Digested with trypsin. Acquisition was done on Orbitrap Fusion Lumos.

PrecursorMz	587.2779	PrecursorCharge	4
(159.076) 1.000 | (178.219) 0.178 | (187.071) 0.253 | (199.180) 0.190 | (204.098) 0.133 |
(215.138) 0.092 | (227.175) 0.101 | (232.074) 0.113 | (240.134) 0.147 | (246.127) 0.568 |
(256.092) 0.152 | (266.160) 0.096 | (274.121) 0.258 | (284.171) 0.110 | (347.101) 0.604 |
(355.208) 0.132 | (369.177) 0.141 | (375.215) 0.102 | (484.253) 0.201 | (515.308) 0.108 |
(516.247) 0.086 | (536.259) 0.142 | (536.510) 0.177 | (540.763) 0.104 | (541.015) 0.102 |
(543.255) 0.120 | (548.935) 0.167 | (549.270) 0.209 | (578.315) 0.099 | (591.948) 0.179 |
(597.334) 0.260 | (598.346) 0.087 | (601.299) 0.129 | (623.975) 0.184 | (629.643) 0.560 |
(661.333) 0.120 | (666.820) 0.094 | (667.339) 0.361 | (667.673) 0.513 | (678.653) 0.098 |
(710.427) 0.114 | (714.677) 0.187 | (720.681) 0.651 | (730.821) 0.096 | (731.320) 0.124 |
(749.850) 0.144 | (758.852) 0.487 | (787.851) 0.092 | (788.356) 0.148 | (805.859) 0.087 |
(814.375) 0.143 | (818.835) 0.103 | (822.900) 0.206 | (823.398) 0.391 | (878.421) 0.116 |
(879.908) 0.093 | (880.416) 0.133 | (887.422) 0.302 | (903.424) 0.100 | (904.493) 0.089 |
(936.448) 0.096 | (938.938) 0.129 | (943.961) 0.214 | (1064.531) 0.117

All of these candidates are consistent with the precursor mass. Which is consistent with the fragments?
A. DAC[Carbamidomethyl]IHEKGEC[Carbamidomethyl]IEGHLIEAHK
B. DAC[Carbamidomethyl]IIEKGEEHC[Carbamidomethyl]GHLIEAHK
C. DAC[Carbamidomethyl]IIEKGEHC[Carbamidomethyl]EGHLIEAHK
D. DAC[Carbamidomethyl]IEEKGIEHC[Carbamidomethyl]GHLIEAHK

B fits best.

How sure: 0.99
Fragment assignments:
a2: 159.076
b2: 187.071
internal II-28: 199.180
internal II: 227.175
internal AC[Carbamidomethyl]: 232.074
internal C[Carbamidomethyl]I-28: 246.127
y2-18: 266.160
internal C[Carbamidomethyl]I: 274.121
y2: 284.171
b3: 347.101
y3: 355.208
y4: 484.253
internal C[Carbamidomethyl]IIE: 516.247
y18^4+: 540.763
y18^4+ isotope: 541.015
y14^3+: 548.935
y14^3+ isotope: 549.270
y15^3+: 591.948
y5: 597.334
y10^2+: 601.299
y16^3+: 629.643
y17^3+: 667.339
y17^3+ isotope: 667.673
y6: 710.427
y18^3+: 720.681
y13-18^2+: 749.850
y13^2+: 758.852
y14-17^2+: 814.375
b14^2+: 818.835
y14^2+: 822.900
y14^2+ isotope: 823.398
y15-18^2+: 878.421
b8: 887.422
y8: 904.493
y16^2+: 943.961
y9: 1064.531